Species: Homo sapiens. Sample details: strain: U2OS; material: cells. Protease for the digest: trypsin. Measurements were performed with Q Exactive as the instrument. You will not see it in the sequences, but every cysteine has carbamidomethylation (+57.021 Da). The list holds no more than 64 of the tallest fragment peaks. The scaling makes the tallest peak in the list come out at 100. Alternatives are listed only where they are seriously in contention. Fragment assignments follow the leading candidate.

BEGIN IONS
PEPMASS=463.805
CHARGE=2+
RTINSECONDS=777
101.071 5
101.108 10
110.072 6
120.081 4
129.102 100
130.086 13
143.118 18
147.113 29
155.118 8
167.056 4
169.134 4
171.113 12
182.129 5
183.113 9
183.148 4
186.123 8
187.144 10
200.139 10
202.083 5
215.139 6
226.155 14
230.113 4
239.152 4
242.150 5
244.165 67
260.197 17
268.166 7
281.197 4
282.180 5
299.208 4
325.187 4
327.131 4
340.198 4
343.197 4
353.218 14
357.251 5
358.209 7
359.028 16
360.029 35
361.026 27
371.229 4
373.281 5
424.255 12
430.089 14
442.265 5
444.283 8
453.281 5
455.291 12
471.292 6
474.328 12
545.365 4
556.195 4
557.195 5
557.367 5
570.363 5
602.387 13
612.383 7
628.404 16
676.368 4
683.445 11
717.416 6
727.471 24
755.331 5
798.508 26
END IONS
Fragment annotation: 147.113 (y1) | 244.165 (y2) | 357.251 (y3) | 444.283 (y4) | 557.367 (y5) | 628.404 (y6) | 727.471 (y7) | 798.508 (y8) | 200.139 (b2) | 299.208 (b3) | 570.363 (b6) | 683.445 (b7) | 129.102 (y1-H2O) | 130.086 (y1-NH3) | 226.155 (y2-H2O) | 182.129 (b2-H2O) | 183.113 (b2-NH3) | 281.197 (b3-H2O) | 282.180 (b3-NH3) | 353.218 (b4-NH3) | 101.108 (a1) | 455.291 (precursor-NH3++) | 242.150 (int. AVA) | 371.229 (int. VAIS)
Hits:
#1 KAVAISLPK 99%
Modifications: none; Theoretical neutral mass: 925.5961 Da; Share of listed intensity explained: 55%; Protein: Serpin H1 (SERPINH1, P50454); Residues: 300-308; Neutral mass: 925.595 Da